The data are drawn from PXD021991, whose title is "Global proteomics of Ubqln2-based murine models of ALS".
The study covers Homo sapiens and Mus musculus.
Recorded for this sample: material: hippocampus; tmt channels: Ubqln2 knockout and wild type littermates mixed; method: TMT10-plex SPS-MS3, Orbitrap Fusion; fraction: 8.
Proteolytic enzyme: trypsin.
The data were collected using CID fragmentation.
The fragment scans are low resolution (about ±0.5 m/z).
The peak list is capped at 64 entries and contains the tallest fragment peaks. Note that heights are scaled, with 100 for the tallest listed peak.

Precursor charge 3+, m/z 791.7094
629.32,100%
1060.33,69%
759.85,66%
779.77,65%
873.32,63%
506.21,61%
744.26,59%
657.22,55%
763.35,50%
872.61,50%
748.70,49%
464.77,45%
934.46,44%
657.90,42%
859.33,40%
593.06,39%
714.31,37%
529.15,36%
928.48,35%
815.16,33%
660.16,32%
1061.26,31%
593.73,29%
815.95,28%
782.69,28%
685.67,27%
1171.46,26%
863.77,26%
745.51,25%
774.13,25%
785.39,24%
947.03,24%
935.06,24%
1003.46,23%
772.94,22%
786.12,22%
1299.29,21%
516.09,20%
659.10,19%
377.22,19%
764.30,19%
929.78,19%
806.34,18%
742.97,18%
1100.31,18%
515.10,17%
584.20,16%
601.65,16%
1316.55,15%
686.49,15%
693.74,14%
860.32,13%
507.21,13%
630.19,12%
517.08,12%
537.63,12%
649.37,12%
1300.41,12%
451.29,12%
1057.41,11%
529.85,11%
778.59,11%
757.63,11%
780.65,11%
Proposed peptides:
#1 [+229.1629]-FEPGMHEQQGGSN[+0.9840]DIGGINR (fairly confident, 85%)
#2 [+229.1629]-FEPGMHEQQGGSNDIGGIN[+0.9840]R (doubtful, 10%)
Positional isomers that this scan does not fully resolve.
Modified residues: a TMT 6/10/11-plex tag on the N-terminus and deamidation on N13
Formula: C96[13C]4H154N29[15N]O35S
Calculated monoisotopic mass: 2372.1018 Da
Intensity explained: 55%
Peak identities (top candidate):
629.32,100% y6+
1060.33,69% y11+
759.85,66% ?
779.77,65% ?
873.32,63% b14++
506.21,61% b2+
744.26,59% y7+
657.22,55% b9++
763.35,50% ?
872.61,50% ?
748.70,49% ?
464.77,45% b6++
934.46,44% y18++
657.90,42% ?
859.33,40% y8+
593.06,39% b8++
714.31,37% b11++
529.15,36% b7++
928.48,35% b6+
815.16,33% b13++
660.16,32% b4+
1061.26,31% y11+ isotope
593.73,29% ?
815.95,28% ?
782.69,28% ?
685.67,27% b10++
1171.46,26% ?
863.77,26% b14-H2O++
745.51,25% ?
774.13,25% ?
785.39,24% ?
947.03,24% ?
935.06,24% ?
1003.46,23% y10+
772.94,22% ?
786.12,22% ?
1299.29,21% ?
516.09,20% y5+
659.10,19% ?
377.22,19% b1+
764.30,19% ?
929.78,19% b15++
806.34,18% b13-H2O++
742.97,18% ?
1100.31,18% b19++
515.10,17% ?
584.20,16% ?
601.65,16% ?
1316.55,15% y13+
686.49,15% ?
693.74,14% ?
860.32,13% y8+ isotope
507.21,13% b2+ isotope
630.19,12% y6+ isotope
517.08,12% ?
537.63,12% ?
649.37,12% ?
1300.41,12% ?
451.29,12% ?
1057.41,11% b7+
529.85,11% ?
778.59,11% ?
757.63,11% b12++
780.65,11% ?